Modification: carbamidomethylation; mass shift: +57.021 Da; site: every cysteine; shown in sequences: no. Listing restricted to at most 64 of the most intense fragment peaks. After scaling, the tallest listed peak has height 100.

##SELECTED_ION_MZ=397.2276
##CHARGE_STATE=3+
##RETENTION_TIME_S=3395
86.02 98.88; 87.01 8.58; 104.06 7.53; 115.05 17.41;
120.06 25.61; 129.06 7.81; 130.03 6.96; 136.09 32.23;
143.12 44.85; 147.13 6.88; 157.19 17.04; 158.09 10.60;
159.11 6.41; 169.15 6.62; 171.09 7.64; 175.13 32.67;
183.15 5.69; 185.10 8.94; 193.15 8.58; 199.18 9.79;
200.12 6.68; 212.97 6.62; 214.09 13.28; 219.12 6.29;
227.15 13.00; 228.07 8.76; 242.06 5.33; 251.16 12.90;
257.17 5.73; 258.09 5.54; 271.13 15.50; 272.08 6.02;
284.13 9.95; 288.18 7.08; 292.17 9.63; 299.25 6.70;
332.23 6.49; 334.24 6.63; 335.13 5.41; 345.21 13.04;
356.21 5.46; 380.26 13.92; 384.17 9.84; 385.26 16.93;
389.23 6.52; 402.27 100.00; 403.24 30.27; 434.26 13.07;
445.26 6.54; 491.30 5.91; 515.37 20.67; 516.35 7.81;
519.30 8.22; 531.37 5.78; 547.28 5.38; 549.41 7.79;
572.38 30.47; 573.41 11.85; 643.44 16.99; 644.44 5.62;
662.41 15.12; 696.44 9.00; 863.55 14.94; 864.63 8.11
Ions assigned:
86.02,imm. L/I
115.05,a2
136.09,imm. Y
143.12,b2
157.19,y1-H2O
175.13,y1
214.09,b3
271.13,y2-NH3
288.18,y2
299.25,a4
345.21,y3
356.21,a5
384.17,b5
385.26,y4-NH3
402.27,y4
403.24,y4 isotope
515.37,y5
516.35,y5 isotope
547.28,b6
572.38,y6
573.41,y6 isotope
643.44,y7
644.44,y7 isotope
863.55,y9
864.63,y9 isotope
Shortlist:
- AAAIGYAGIGGLR, probability 99%
Chemical formula: C53H88N16O15 | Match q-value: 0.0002 | Protein: Myosin H (TGME49_243250, A0A125YQD4) | Location: 871-883 | Measured neutral mass: 1188.661 Da | Order taken from the database: none

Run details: In terms of species, the sample is from Toxoplasma gondii. Digestion protease: trypsin. Instrument of acquisition: Orbitrap Eclipse. Low-resolution MS/MS; allow 0.5 m/z on fragment masses.